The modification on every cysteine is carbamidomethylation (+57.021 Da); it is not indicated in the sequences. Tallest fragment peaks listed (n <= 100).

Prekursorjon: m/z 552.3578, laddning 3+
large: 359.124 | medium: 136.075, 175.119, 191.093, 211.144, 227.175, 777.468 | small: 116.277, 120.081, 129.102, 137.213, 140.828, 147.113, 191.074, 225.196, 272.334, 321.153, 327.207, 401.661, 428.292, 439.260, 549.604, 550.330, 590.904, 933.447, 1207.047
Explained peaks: 175.119 [y1], 550.330 [y4], 777.468 [y7], 227.175 [b2], 321.153 [y2-NH3], 136.075 [Y immonium]
Sequence: LLLVALAAIGGLLVYR
Confidence: probable, 90%
PTMs: none
Precursor mass error: -1.8 ppm
Intensity explained: 25%
Source protein: Secreted protein (SRIMR7_19765, A0ABY3Z354)
Residues: 4-19
Species: Streptomyces rimosus
Precursor neutral mass: 1654.052 Da
Order taken from the database: L3-I9, G10-L12, L13-Y15

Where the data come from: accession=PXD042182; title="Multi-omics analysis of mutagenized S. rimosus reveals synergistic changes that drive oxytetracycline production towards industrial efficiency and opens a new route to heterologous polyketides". Species sampled: Streptomyces rimosus subsp. rimosus. Sample details: material: cells. enzyme=trypsin. The peptides were measured on Q Exactive HF. Peaks come from MaxQuant's processed lists, in which most multiply charged fragments are given as 1+.